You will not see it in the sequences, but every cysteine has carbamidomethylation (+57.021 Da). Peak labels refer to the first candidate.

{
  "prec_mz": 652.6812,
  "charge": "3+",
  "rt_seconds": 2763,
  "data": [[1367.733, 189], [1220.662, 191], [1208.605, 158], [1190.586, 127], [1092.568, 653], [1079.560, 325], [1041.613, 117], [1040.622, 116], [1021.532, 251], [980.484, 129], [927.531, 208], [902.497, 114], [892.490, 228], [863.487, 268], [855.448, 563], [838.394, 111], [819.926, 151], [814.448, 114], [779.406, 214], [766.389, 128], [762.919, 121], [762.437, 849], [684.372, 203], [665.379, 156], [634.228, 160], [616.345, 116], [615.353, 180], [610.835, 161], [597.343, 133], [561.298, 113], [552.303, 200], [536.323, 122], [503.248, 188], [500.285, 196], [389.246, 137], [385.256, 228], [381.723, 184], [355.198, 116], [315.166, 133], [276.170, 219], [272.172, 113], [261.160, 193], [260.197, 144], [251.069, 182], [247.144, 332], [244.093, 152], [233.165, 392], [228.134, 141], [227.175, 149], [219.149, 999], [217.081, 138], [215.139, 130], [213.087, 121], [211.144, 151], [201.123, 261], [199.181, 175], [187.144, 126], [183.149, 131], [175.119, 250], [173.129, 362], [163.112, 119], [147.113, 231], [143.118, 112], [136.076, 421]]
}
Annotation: 175.12 y1 +R; 276.17 y2 +T; 536.32 y4 +FL; 779.41 y6 +NE; 892.49 y7 +L; 1021.53 y8 +E; 1092.57 y9 +A; 1220.66 y10 +K; 610.84 y10^2; 1367.73 y11 +F; 684.37 y11^2; 819.93 y14^2 +DGV; 855.45 y15^2 +A; 247.14 b2 +FV; 219.15 a2; 244.09 ADG internal
Best hit: FVADGVFKAELNEFLTR 0.99
PTMs: none
Chemical formula: C91H138N22O26
Calculated monoisotopic mass: 1955.0153 Da
Precursor mass error: +3.3 ppm
Matched intensity: 35%
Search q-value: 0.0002
Neutral mass: 1955.022 Da
Order not fixed by the main ion series: F1-V2, D4-V6, N12-E13, F14-L15

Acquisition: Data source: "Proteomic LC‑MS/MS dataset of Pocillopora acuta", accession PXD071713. organism=Pocillopora acuta. The sample: material: whole larvae (pool of 10); time: stage 4 settler. The protease used was trypsin. MS instrument: Q Exactive HF | fragmentation: HCD.